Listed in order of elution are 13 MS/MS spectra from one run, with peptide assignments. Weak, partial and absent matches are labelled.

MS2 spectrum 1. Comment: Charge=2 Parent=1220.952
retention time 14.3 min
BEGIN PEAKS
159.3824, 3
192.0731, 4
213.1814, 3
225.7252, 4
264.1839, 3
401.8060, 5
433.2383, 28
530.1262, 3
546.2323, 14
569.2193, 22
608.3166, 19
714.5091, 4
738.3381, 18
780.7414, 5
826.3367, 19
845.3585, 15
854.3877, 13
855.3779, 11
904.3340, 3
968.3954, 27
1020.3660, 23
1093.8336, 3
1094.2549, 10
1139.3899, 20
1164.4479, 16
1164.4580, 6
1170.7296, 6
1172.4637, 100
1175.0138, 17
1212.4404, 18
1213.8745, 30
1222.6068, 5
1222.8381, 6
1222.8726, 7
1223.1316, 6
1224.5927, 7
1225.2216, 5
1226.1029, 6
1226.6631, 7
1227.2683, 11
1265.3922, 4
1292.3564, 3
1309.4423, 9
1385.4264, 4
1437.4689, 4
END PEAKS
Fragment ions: [(433.2383, "y4"), (738.3381, "y7 +MSS"), (968.3954, "y9 +DD"), (1212.4404, "precursor-NH3^2")]
Rank 1: SQNSQESTADES[Phospho]EDDMSSQASK (prob. 25%); else S[Phospho]QNSQESTADESEDDMSSQASK (prob. 15%); else SQNSQES[Phospho]TADESEDDMSSQASK (prob. 10%); else SQNSQEST[Phospho]ADESEDDMSSQASK (prob. 5%)
Positional isomers that this scan does not fully resolve.
Neutral mass: 2439.889 Da

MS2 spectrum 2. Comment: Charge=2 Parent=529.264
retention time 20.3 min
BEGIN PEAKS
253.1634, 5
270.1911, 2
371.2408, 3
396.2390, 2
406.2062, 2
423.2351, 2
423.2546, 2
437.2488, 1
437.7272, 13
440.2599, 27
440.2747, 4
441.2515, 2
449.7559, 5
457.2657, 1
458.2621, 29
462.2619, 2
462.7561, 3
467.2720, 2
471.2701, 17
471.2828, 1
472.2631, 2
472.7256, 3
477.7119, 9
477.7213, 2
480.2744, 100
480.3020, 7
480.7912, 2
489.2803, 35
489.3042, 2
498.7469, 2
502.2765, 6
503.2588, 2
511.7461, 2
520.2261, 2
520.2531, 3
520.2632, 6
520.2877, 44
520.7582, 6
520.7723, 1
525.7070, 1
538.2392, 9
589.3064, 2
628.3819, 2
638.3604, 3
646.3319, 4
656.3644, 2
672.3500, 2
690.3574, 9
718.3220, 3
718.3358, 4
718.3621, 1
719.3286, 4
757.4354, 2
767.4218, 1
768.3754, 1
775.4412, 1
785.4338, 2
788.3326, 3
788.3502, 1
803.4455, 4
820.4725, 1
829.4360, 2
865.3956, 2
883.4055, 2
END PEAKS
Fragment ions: [(423.2351, "y3 +TFR"), (520.2877, "y4 +P"), (788.3326, "y6 +TS[Phospho]"), (472.7256, "y7^2 +R"), (270.1911, "b2 +IR"), (371.2408, "b3 +T"), (538.2392, "b4 +S[Phospho]"), (883.4055, "b7 +PTF"), (406.2062, "y3-NH3"), (502.2765, "y4-H2O"), (503.2588, "y4-NH3"), (589.3064, "y5-H3PO4"), (690.3574, "y6-H3PO4"), (253.1634, "b2-NH3"), (440.2599, "b4-H3PO4"), (520.2261, "b4-H2O"), (638.3604, "b6-H3PO4"), (718.3220, "b6-H2O"), (785.4338, "b7-H3PO4"), (865.3956, "b7-H2O"), (480.2744, "precursor-H3PO4^2"), (520.2531, "precursor-H2O^2")]
Rank 1: IRTS[Phospho]PTFR (prob. 99%)
Molecular formula: C43H73N14O15P; Calculated mass: 1056.5117 Da; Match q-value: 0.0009; Source protein: Large ribosomal subunit protein uL23 (RPL23A, P62750); Location: 40-47; Neutral mass: 1056.513 Da

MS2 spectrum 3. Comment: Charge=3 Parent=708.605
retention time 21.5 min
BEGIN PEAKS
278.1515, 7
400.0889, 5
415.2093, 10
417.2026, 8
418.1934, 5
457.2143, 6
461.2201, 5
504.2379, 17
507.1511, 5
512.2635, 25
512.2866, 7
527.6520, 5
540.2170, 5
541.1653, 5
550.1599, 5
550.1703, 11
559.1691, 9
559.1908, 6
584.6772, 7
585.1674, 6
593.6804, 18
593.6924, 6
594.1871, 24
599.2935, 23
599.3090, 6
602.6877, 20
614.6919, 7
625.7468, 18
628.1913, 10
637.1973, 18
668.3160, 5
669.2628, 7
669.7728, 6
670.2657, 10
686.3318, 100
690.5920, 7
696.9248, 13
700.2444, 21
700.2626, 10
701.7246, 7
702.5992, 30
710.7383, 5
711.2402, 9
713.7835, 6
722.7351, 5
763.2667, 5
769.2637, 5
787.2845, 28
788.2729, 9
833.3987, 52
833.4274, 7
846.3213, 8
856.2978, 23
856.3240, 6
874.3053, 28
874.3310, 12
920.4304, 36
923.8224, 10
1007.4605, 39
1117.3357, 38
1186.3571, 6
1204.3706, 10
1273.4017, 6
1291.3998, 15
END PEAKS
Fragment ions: [(504.2379, "y4"), (833.3987, "y7 +DLT"), (417.2026, "y7^2"), (920.4304, "y8 +S"), (1204.3706, "b9"), (1291.3998, "b10 +S"), (1186.3571, "b9-H2O"), (1273.4017, "b10-H2O"), (702.5992, "precursor-H2O^3")]
Rank 1: [Acetyl]-M[Oxidation]EEDDSY[Phospho]VPSDLTAEER (prob. 40%); else [Acetyl]-M[Oxidation]EEDDS[Phospho]YVPSDLTAEER (prob. 15%)
Positional isomers that this scan does not fully resolve.
Neutral mass: 2122.793 Da

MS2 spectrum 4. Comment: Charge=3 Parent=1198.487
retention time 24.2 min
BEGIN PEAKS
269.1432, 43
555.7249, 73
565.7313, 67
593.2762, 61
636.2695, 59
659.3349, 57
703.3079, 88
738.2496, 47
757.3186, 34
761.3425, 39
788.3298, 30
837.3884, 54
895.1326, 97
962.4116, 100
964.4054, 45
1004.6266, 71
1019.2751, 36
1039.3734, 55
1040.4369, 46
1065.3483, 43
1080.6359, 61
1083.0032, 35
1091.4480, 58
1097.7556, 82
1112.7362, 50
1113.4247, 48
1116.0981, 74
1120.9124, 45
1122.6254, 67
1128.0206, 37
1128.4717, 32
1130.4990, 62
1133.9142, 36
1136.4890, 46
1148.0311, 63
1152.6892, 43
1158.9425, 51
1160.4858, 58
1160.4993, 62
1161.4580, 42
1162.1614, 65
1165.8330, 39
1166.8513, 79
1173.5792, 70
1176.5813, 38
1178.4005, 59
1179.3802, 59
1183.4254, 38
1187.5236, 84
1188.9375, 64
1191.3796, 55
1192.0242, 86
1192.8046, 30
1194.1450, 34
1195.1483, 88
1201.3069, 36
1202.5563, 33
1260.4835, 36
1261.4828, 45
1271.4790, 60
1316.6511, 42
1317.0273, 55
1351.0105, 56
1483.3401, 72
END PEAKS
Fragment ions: [(761.3425, "y6"), (962.4116, "y8 +SN"), (1316.6511, "y11 +IQI"), (593.2762, "y10-H2O^2"), (1065.3483, "b9-NH3"), (1351.0105, "b24-H2O^2"), (1165.8330, "precursor-H3PO4^3"), (1192.8046, "precursor-NH3^3")]
Rank 1: KGNENQDES[Phospho]QTSASSC[Carbamidomethyl]DETEIQISNQEEAER (prob. 25%); else KGNENQDESQTS[Phospho]ASSC[Carbamidomethyl]DETEIQISNQEEAER (prob. 10%); else KGNENQDESQTSAS[Phospho]SC[Carbamidomethyl]DETEIQISNQEEAER (prob. 10%); else KGNENQDESQTSASS[Phospho]C[Carbamidomethyl]DETEIQISNQEEAER (prob. 5%)
Positional isomers that this scan does not fully resolve.
Neutral mass: 3592.439 Da

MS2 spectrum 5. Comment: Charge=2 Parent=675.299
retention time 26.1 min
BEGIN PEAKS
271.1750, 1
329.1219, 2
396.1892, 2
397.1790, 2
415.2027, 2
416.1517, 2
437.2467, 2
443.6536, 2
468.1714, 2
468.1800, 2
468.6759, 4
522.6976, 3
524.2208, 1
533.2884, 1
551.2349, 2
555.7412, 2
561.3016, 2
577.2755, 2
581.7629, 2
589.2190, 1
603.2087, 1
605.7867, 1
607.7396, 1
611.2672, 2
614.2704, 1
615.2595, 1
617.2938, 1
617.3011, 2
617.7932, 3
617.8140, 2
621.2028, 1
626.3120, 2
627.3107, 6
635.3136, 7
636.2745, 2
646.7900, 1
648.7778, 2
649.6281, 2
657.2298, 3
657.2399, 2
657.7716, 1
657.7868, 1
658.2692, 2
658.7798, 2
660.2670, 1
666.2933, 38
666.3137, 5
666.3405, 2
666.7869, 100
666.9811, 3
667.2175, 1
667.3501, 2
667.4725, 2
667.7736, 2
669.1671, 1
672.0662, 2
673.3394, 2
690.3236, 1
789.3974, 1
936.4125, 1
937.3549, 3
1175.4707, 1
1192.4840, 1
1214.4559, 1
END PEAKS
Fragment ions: [(660.2670, "y4"), (611.2672, "y8^2"), (690.3236, "b5"), (1175.4707, "b8 +EY[Phospho]I"), (271.1750, "y2-NH3"), (524.2208, "y7-H2O^2"), (397.1790, "b3-NH3"), (522.6976, "b7-H2O^2"), (626.3120, "precursor-H3PO4^2"), (666.2933, "precursor-H2O^2"), (666.7869, "precursor-NH3^2")]
Rank 1: QREFEEY[Phospho]IR (prob. 90%)
Molecular formula: C56H85N16O21P; Calculated mass: 1348.5813 Da; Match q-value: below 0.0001; Source protein: Transcription elongation regulator 1 (TCERG1, O14776); Location: 1001-1009; Neutral mass: 1348.583 Da

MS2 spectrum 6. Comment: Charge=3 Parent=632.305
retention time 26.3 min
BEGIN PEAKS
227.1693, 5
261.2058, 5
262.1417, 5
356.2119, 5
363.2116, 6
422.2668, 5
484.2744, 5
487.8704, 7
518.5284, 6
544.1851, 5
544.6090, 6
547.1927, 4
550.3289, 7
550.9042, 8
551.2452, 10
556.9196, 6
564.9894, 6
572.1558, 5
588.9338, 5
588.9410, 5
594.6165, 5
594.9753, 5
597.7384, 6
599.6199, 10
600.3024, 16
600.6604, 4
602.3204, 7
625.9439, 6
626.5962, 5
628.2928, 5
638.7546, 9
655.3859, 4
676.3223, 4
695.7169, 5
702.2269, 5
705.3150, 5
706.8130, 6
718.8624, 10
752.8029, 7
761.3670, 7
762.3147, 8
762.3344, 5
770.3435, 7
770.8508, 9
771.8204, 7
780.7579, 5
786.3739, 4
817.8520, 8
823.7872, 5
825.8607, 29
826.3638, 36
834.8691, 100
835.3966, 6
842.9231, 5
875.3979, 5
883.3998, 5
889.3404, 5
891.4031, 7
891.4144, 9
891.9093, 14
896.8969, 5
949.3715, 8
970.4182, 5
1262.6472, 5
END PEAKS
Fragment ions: [(262.1417, "y2 +DK"), (770.3435, "y11^2"), (834.8691, "y12^2 +E"), (891.4144, "y13^2 +I"), (356.2119, "b3 +LIE"), (484.2744, "b4 +Q"), (825.8607, "y12-H2O^2"), (826.3638, "y12-NH3^2"), (770.8508, "y11^2 isotope"), (891.9093, "y13^2 isotope")]
Rank 1: LIEQY[Phospho]ELREEHIDK (prob. 90%)
Molecular formula: C80H128N21O30P; Calculated mass: 1893.8874 Da; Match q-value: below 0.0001; Source protein: Alpha-taxilin (TXLNA, P40222); Location: 312-325; Neutral mass: 1893.893 Da

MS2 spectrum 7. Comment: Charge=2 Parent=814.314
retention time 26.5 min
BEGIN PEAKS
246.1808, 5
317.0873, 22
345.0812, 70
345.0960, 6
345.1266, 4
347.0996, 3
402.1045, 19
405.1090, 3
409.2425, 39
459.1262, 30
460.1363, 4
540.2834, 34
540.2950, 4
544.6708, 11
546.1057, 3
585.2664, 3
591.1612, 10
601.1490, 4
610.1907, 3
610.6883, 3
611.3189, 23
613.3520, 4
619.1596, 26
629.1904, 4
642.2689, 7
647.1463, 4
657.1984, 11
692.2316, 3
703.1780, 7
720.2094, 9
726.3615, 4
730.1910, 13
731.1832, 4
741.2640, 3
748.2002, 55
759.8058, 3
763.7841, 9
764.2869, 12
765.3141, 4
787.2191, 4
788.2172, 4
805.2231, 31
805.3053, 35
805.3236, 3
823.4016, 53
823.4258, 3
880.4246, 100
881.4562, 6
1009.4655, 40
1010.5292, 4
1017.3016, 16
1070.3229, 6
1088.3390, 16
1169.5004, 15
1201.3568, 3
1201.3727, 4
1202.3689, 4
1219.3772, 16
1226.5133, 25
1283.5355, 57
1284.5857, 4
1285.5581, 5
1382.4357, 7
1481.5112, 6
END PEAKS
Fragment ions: [(246.1808, "y2 +VK"), (409.2425, "y3 +Y"), (540.2834, "y4 +M"), (611.3189, "y5 +A"), (823.4016, "y7 +PD"), (880.4246, "y8 +G"), (1009.4655, "y9 +E"), (1169.5004, "y10 +C[Carbamidomethyl]"), (1226.5133, "y11 +G"), (1283.5355, "y12 +G"), (642.2689, "y12^2"), (763.7841, "y13^2 +Y[Phospho]"), (345.0812, "b2 +TY[Phospho]"), (402.1045, "b3 +G"), (459.1262, "b4 +G"), (619.1596, "b5 +C[Carbamidomethyl]"), (748.2002, "b6 +E"), (805.2231, "b7 +G"), (1017.3016, "b9 +PD"), (1088.3390, "b10 +A"), (1219.3772, "b11 +M"), (1382.4357, "b12 +Y"), (1481.5112, "b13 +V"), (601.1490, "b5-H2O"), (730.1910, "b6-H2O"), (787.2191, "b7-H2O"), (1070.3229, "b10-H2O"), (1201.3727, "b11-H2O"), (317.0873, "a2"), (591.1612, "a5"), (720.2094, "a6"), (765.3141, "precursor-H3PO4^2"), (805.3053, "precursor-H2O^2"), (347.0996, "int GC[Carbamidomethyl]E"), (764.2869, "y13^2 isotope"), (1202.3689, "b11-H2O isotope")]
Rank 1: TY[Phospho]GGC[Carbamidomethyl]EGPDAMYVK (prob. 99%)
Molecular formula: C66H99N16O26PS2; Calculated mass: 1626.6095 Da; Source protein: Elongin-C (ELOC, Q15369); Location: 7-20; Neutral mass: 1626.613 Da

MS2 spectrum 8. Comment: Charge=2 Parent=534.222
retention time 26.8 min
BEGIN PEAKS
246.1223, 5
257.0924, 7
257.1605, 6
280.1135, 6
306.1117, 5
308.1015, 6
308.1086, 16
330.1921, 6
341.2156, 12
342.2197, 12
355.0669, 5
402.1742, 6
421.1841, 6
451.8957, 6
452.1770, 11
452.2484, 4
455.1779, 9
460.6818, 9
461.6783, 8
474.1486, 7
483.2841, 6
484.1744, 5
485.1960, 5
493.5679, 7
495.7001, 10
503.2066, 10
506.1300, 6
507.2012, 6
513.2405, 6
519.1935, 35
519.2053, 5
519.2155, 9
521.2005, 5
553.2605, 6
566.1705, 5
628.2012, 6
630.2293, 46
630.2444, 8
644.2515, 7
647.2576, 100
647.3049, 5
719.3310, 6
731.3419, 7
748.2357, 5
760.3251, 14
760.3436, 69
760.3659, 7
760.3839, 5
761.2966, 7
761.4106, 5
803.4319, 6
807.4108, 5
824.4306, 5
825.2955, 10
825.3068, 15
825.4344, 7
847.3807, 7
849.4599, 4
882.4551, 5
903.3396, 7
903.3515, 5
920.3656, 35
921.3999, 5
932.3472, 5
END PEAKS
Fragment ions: [(519.1935, "y3 +Y[Phospho]TR"), (647.2576, "y4 +Q"), (760.3436, "y5 +L"), (920.3656, "y6 +C[Carbamidomethyl]"), (460.6818, "y6^2"), (308.1086, "b2 +FC[Carbamidomethyl]"), (421.1841, "b3 +L"), (630.2293, "y4-NH3"), (903.3396, "y6-NH3"), (452.1770, "y6-NH3^2"), (280.1135, "a2")]
Rank 1: FC[Carbamidomethyl]LQY[Phospho]TR (prob. 98%)
Molecular formula: C44H67N12O15PS; Calculated mass: 1066.4307 Da; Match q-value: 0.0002; Source protein: Eukaryotic translation initiation factor 3 subunit A (EIF3A, Q14152); Location: 184-190; Neutral mass: 1066.429 Da

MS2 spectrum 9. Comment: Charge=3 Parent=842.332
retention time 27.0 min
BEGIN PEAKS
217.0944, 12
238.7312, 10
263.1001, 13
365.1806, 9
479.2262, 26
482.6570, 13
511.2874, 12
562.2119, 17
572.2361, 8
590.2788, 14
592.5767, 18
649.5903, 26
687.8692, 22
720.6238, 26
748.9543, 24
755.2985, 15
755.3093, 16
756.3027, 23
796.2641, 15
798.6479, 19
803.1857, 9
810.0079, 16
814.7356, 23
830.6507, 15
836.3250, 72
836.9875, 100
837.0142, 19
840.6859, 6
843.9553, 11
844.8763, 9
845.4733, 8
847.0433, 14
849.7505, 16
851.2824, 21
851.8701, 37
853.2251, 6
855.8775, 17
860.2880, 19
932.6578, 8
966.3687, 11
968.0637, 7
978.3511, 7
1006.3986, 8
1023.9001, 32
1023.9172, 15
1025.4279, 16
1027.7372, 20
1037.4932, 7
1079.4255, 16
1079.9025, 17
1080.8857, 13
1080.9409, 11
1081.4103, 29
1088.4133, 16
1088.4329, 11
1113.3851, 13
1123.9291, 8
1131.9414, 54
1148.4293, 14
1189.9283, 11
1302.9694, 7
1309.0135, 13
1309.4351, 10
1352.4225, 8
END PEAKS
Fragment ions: [(365.1806, "y3 +MSK"), (479.2262, "y4 +N"), (1037.4932, "y9"), (851.8701, "y13^2"), (1023.9001, "y15^2 +TY[Phospho]"), (1088.4329, "y16^2 +E"), (1131.9414, "y17^2 +S"), (263.1001, "b2 +DF"), (1080.8857, "b16^2"), (1189.9283, "b18^2 +MS"), (1079.4255, "y16-H2O^2"), (1079.9025, "y16-NH3^2"), (562.2119, "b5-H2O"), (851.2824, "b12-NH3^2"), (836.3250, "precursor-H2O^3")]
Rank 1: DFSETY[Phospho]ERY[Phospho]HTESLQNMSK (prob. 90%)
Molecular formula: C101H151N27O43P2S; Calculated mass: 2523.9655 Da; Source protein: Protein HEXIM1 (HEXIM1, O94992); Location: 266-284; Neutral mass: 2523.974 Da

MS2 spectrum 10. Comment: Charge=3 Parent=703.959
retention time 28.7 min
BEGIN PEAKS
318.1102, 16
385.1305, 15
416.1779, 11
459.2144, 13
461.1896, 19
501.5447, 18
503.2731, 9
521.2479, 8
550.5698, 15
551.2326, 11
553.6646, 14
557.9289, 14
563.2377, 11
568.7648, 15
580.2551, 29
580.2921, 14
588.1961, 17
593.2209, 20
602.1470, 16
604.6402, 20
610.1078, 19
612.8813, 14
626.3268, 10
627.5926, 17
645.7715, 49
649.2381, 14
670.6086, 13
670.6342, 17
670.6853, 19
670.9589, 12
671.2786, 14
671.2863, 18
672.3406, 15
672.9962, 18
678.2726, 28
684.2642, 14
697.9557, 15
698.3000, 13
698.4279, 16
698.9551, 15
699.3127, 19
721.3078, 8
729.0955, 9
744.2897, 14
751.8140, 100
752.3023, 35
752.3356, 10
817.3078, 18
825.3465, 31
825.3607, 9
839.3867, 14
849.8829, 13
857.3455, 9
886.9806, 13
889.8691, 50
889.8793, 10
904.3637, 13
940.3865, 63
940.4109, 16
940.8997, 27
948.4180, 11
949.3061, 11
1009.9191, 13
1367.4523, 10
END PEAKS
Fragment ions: [(459.2144, "y6^2"), (645.7715, "y9^2 +EDE"), (751.8140, "y11^2 +PD"), (825.3465, "y12^2 +F"), (889.8691, "y13^2 +E"), (940.3865, "y14^2 +T"), (461.1896, "b4"), (697.9557, "precursor-H2O^3")]
Rank 1: TETEFPDEDEETRLY[Phospho]R (prob. 90%)
Molecular formula: C86H129N22O38P; Calculated mass: 2108.8576 Da; Source protein: RNA-binding protein 33 (RBM33, Q96EV2); Location: 776-791; Neutral mass: 2108.855 Da

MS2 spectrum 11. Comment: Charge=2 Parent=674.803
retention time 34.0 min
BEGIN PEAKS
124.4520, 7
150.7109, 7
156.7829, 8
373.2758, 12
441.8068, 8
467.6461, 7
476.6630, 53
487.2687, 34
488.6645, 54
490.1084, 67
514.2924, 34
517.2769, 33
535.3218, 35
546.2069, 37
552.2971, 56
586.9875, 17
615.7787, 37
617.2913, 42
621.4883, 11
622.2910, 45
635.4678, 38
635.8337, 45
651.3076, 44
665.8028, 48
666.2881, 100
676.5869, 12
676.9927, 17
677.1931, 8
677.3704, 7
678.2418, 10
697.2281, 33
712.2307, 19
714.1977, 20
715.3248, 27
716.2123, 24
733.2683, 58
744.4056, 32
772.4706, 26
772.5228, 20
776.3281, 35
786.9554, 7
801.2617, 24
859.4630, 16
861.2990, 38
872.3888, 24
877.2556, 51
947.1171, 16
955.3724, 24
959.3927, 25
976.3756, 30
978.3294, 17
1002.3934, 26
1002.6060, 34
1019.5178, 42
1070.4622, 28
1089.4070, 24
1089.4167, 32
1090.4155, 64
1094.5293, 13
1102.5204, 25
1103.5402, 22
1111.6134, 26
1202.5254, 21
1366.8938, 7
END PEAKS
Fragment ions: [(373.2758, "y3 +LLK"), (772.4706, "y6 +HYV"), (1102.5204, "y8 +Y[Phospho]S"), (617.2913, "y9^2 +M"), (490.1084, "b3 +DMY[Phospho]"), (714.1977, "b5 +SH"), (877.2556, "b6 +Y"), (488.6645, "b7^2 +V"), (1089.4070, "b8 +L"), (665.8028, "precursor-H2O^2"), (666.2881, "precursor-NH3^2")]
Rank 1: DMY[Phospho]SHYVLLK (prob. 99%)
Molecular formula: C59H90N13O19PS; Calculated mass: 1347.5934 Da; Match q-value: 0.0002; Source protein: Mid1-interacting protein 1 (MID1IP1, Q9NPA3); Location: 86-95; Neutral mass: 1347.591 Da

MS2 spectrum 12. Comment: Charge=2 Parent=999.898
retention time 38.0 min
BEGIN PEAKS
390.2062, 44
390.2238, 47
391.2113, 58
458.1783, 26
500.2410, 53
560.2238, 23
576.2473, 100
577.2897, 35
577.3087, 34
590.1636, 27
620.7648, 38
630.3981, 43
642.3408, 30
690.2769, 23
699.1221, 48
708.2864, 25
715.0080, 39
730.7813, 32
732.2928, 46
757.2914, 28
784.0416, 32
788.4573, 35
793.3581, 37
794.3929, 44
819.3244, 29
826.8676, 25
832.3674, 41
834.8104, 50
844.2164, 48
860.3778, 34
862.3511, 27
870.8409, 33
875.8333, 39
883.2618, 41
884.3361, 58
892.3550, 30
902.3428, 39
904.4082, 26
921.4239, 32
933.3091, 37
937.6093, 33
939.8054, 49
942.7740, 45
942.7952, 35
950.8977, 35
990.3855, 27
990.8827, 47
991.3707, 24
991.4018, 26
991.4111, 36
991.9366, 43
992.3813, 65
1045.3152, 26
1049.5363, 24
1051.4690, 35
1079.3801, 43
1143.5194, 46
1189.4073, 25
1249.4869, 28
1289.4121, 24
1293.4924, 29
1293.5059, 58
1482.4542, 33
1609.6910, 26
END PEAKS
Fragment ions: [(390.2062, "y3 +GWK"), (892.3550, "y13^2"), (576.2473, "b5"), (458.1783, "b4-NH3"), (1189.4073, "b9-H2O"), (950.8977, "precursor-H3PO4^2"), (990.8827, "precursor-H2O^2"), (991.3707, "precursor-NH3^2")]
Rank 1: TNMQTMY[Phospho]EQSEWGWK (prob. 50%); else TNMQTMYEQS[Phospho]EWGWK (prob. 5%)
Positional isomers that this scan does not fully resolve.
Neutral mass: 1997.781 Da

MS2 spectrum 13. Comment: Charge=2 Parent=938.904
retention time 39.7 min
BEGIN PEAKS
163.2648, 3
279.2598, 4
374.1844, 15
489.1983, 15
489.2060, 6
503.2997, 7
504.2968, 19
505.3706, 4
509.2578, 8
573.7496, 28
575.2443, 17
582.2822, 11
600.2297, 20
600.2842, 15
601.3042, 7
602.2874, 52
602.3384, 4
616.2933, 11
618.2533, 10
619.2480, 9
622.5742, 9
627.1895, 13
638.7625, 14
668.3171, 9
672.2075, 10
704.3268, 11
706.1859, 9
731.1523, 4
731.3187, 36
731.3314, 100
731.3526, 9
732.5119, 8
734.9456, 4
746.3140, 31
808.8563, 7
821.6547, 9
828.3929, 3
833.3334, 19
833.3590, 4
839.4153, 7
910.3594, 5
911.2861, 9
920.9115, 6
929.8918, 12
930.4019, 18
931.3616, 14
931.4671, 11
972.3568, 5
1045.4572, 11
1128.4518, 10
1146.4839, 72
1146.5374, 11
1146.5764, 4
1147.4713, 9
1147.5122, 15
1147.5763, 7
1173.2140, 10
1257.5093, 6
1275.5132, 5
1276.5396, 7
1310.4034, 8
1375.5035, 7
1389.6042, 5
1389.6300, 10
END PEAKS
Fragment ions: [(503.2997, "y5"), (746.3140, "y6 +Y[Phospho]"), (833.3590, "y7 +S"), (1146.4839, "y10 +PDT"), (573.7496, "y10^2"), (1275.5132, "y11 +E"), (808.8563, "y14^2 +LDL"), (489.1983, "b4"), (602.2874, "b5 +L"), (731.3314, "b6 +E"), (828.3929, "b7 +P"), (1128.4518, "y10-H2O"), (1257.5093, "y11-H2O"), (929.8918, "precursor-H2O^2"), (930.4019, "precursor-NH3^2")]
Rank 1: MELDLEPDTSY[Phospho]GGTLR (prob. 99%)
Molecular formula: C76H122N19O32PS; Calculated mass: 1875.7962 Da; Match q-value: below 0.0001; Source protein: PABIR family member 2 (PABIR2, Q7Z309); Location: 6-21; Neutral mass: 1875.793 Da

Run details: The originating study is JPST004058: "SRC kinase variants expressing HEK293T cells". The sample is from Homo sapiens. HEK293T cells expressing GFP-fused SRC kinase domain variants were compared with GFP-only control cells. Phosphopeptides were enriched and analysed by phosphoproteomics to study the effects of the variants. Experimental condition: strain: HEK293T; material: cell lysate; extract: TiO2 phosphopeptide enrichment. Protein cleavage by trypsin.